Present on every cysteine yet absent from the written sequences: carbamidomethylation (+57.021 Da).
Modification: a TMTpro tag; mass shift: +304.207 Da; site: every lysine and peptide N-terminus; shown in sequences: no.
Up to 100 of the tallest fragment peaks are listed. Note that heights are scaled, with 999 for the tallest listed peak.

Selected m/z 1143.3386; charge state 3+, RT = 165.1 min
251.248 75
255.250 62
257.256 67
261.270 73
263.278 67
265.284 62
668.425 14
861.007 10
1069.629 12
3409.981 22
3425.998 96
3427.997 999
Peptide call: VETGVLKPGMVVTFAPVNVTTEVK 60%
Peaks accounted for: 668.425 [b7++] | 1069.629 [b15++] | 3427.997 [p]

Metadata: Sampled organism(s): Cricetulus griseus. Conditions of this sample: run type: fraction series; strain: CHO-K1 GS; material: cells; extract: tryptic peptides, high pH reversed-phase fraction; fraction: fraction 4. Proteins were subjected to digestion with trypsin. The spectra were recorded on timsTOF Pro.